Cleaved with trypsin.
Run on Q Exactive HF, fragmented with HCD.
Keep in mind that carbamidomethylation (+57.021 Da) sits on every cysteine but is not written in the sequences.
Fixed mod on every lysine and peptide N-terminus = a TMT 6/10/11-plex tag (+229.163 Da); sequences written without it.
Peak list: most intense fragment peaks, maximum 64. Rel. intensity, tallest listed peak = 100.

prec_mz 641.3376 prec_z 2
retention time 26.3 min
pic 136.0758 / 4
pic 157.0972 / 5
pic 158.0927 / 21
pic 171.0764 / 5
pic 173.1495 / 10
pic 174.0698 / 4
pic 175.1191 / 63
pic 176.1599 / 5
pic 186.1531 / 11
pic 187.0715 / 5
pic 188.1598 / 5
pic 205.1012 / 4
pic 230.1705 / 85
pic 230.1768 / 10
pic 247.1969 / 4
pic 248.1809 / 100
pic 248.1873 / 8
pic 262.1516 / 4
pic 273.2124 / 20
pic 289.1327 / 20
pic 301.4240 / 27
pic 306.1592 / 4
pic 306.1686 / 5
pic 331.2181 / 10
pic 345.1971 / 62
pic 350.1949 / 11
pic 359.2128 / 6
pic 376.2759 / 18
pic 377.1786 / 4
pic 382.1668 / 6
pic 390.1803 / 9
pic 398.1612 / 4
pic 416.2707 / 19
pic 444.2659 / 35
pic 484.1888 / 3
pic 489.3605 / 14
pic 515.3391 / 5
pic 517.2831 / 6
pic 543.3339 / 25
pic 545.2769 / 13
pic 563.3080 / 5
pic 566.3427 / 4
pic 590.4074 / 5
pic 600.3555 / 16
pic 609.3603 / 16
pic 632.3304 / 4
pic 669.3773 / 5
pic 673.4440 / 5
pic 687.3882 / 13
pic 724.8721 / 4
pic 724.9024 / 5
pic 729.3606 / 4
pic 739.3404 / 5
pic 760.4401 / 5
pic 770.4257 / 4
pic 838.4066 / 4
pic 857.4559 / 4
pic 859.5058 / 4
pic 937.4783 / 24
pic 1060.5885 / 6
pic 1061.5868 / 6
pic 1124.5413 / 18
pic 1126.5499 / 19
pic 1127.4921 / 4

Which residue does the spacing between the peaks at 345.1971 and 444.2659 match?
Difference 99.0688, in line with valine (V) (residue mass 99.0684).

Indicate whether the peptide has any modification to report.
No reportable modification.

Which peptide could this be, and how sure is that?
DVVGSTSTMR [99%]

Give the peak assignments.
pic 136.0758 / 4 unassigned
pic 157.0972 / 5 unassigned
pic 158.0927 / 21 y1-NH3
pic 171.0764 / 5 unassigned
pic 173.1495 / 10 unassigned
pic 174.0698 / 4 unassigned
pic 175.1191 / 63 y1
pic 176.1599 / 5 unassigned
pic 186.1531 / 11 unassigned
pic 187.0715 / 5 unassigned
pic 188.1598 / 5 unassigned
pic 205.1012 / 4 unassigned
pic 230.1705 / 85 whole tag
pic 230.1768 / 10 unassigned
pic 247.1969 / 4 unassigned
pic 248.1809 / 100 unassigned
pic 248.1873 / 8 unassigned
pic 262.1516 / 4 unassigned
pic 273.2124 / 20 unassigned
pic 289.1327 / 20 y2-NH3
pic 301.4240 / 27 unassigned
pic 306.1592 / 4 y2
pic 306.1686 / 5 unassigned
pic 331.2181 / 10 unassigned
pic 345.1971 / 62 b1
pic 350.1949 / 11 unassigned
pic 359.2128 / 6 unassigned
pic 376.2759 / 18 unassigned
pic 377.1786 / 4 unassigned
pic 382.1668 / 6 unassigned
pic 390.1803 / 9 y3-NH3
pic 398.1612 / 4 unassigned
pic 416.2707 / 19 a2
pic 444.2659 / 35 b2
pic 484.1888 / 3 unassigned
pic 489.3605 / 14 unassigned
pic 515.3391 / 5 a3
pic 517.2831 / 6 unassigned
pic 543.3339 / 25 b3
pic 545.2769 / 13 unassigned
pic 563.3080 / 5 unassigned
pic 566.3427 / 4 unassigned
pic 590.4074 / 5 unassigned
pic 600.3555 / 16 b4
pic 609.3603 / 16 unassigned
pic 632.3304 / 4 parent-H2O 2+
pic 669.3773 / 5 b5-H2O
pic 673.4440 / 5 unassigned
pic 687.3882 / 13 b5
pic 724.8721 / 4 unassigned
pic 724.9024 / 5 unassigned
pic 729.3606 / 4 unassigned
pic 739.3404 / 5 y7
pic 760.4401 / 5 unassigned
pic 770.4257 / 4 b6-H2O
pic 838.4066 / 4 y8
pic 857.4559 / 4 b7-H2O
pic 859.5058 / 4 unassigned
pic 937.4783 / 24 y9
pic 1060.5885 / 6 unassigned
pic 1061.5868 / 6 unassigned
pic 1124.5413 / 18 unassigned
pic 1126.5499 / 19 unassigned
pic 1127.4921 / 4 unassigned

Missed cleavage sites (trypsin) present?
Missed sites: 0.

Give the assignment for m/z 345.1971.
At m/z 345.1971 the ion is b1, which denotes the first residue (D), charge 1+.

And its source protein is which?
Cilia- and flagella-associated protein 57 (Cfap57, Q9D180), residues 1183 to 1192.